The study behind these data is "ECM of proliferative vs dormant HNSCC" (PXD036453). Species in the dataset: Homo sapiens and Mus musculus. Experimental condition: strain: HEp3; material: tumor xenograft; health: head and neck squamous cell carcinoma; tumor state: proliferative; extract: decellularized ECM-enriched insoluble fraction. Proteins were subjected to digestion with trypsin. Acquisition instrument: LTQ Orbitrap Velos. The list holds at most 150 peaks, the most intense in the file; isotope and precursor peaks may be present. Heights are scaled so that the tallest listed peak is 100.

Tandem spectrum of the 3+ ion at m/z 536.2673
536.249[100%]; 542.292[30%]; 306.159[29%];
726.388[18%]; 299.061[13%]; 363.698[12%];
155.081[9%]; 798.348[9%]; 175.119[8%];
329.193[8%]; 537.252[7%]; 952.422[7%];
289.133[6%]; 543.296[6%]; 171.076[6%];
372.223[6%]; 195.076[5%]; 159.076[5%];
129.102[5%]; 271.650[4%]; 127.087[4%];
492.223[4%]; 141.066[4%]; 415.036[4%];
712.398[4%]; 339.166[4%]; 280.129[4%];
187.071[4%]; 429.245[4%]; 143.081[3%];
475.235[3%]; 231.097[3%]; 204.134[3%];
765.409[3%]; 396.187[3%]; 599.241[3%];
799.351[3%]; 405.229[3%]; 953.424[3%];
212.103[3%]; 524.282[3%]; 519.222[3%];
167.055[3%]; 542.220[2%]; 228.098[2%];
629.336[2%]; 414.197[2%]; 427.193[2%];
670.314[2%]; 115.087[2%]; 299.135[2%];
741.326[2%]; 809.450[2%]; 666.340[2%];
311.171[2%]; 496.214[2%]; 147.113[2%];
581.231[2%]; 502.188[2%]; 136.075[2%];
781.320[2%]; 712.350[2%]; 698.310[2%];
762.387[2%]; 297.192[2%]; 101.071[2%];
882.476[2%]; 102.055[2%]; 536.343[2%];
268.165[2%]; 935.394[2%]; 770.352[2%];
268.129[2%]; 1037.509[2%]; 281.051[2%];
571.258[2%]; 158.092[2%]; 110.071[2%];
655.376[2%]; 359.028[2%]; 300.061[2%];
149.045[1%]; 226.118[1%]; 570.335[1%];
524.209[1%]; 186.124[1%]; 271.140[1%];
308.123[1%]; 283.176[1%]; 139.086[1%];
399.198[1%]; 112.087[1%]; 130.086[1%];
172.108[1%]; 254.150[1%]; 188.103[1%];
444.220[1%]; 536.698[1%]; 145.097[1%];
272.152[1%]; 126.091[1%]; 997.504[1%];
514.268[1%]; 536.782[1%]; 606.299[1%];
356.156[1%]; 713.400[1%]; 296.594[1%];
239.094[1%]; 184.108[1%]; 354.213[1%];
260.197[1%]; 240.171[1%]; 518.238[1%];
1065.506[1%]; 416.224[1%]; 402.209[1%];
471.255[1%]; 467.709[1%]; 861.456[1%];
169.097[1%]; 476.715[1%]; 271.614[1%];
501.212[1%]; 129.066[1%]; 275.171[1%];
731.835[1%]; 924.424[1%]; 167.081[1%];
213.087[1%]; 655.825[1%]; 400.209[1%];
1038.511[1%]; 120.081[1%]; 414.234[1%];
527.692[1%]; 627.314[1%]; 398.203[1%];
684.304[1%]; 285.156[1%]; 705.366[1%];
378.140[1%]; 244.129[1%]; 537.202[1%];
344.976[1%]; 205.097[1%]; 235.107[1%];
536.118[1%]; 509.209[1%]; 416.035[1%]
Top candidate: NGERGGP(ox)GGPGLP(ox)GPAGK, more likely than not
Measured neutral mass: 1605.780 Da
Peak assignments: 102.055 is imm(E) | 112.087 is imm(R-NH3) | 129.102 is y1-H2O | 130.086 is y1-NH3 | 147.113 is y1 | 186.124 is y2-H2O | 204.134 is y2 | 212.103 is int GGP | 226.118 is int GPA | 228.098 is int GGP(ox) | 268.129 is int P(ox)GP | 268.165 is int PGL | 271.650 is y6++ | 272.152 is y6++ isotope | 275.171 is y3 | 339.166 is int P(ox)GPA | 354.213 is y4-H2O | 372.223 is y4 | 396.187 is int P(ox)GPAG | 405.229 is y9++ | 429.245 is y5 | 467.709 is b11-H2O++ | 476.715 is b11++ | 542.292 is y6 | 543.296 is y6 isotope | 571.258 is b6 | 655.376 is y7 | 684.304 is b7 | 712.398 is y8 | 713.400 is y8 isotope | 741.326 is b8 | 770.352 is a9 | 781.320 is b9-NH3 | 798.348 is b9 | 799.351 is b9 isotope | 809.450 is y9 | 924.424 is a11 | 935.394 is b11-NH3 | 952.422 is b11 | 953.424 is b11 isotope | 1037.509 is a12 | 1038.511 is a12 isotope | 1065.506 is b12